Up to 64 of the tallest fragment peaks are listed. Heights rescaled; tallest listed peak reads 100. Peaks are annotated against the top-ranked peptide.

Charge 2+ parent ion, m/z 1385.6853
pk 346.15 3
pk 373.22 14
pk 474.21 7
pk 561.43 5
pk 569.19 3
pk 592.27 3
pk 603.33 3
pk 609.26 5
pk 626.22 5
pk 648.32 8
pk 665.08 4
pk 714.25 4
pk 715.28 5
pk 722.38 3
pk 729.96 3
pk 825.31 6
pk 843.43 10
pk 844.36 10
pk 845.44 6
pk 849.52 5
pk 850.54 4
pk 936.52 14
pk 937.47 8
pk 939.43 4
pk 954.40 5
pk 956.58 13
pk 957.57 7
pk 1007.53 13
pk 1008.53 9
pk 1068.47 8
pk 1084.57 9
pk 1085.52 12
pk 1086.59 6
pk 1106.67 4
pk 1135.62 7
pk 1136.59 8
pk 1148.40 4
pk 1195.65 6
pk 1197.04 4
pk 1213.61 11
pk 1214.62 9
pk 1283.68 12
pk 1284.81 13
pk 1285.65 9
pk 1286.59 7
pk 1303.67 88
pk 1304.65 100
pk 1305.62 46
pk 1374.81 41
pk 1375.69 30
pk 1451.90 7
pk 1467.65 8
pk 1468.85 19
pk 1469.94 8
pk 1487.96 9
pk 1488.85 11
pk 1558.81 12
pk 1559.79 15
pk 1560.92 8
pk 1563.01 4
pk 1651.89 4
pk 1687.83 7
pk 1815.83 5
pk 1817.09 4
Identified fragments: {"y_3 +PTR": 373.22, "y_4 +T": 474.21, "y_5 +S": 561.43, "y_6 +S": 648.32, "y_8 +SN": 849.52, "y_9 +S": 936.52, "y_10 +A": 1007.53, "y_11 +Q": 1135.62, "y_13 +PA": 1303.67, "y_14 +A": 1374.81, "y_15 +L": 1487.96, "y_16 +A": 1558.81, "y_17²⁺ +Q": 844.36, "b_6": 715.28, "b_7 +Q": 843.43, "b_8 +L": 956.58, "b_9 +Q": 1084.57, "b_11 +QA": 1283.68, "b_13 +LA": 1467.65, "b_5-H2O": 569.19, "b_7-H2O": 825.31, "b_8-NH3": 939.43, "b_10-NH3": 1195.65, "b_17-H2O": 1817.09, "y_9 isotope": 937.47, "b_8 isotope": 957.57, "y_10 isotope": 1008.53, "y_14 isotope": 1375.69}
First choice: ISEEQQQLQQALAPAQASSNSSTPTR
Conf.: 0.99
Molecular formula: C113H188N36O45
Calculated mass: 2769.3529 Da
Precursor mass error: +1.1 ppm
Share of listed intensity explained: 49%
Cleavages seen: 16 of 25
Protein: Golgin subfamily A member 4 (GOLGA4, Q13439)
Protein positions: 9-34

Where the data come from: Sample from Homo sapiens. Sample conditions: strain: MDA-MB-231; material: cell lysate; treatment: plated on fibrillar type I collagen; time: 90 min on collagen; extract: anti-GFP immunoprecipitation (GFP-Trap), on-bead digest. The proteins were cleaved with trypsin. These are HCD spectra acquired on Orbitrap Fusion. Fragment tolerance: 0.5 m/z.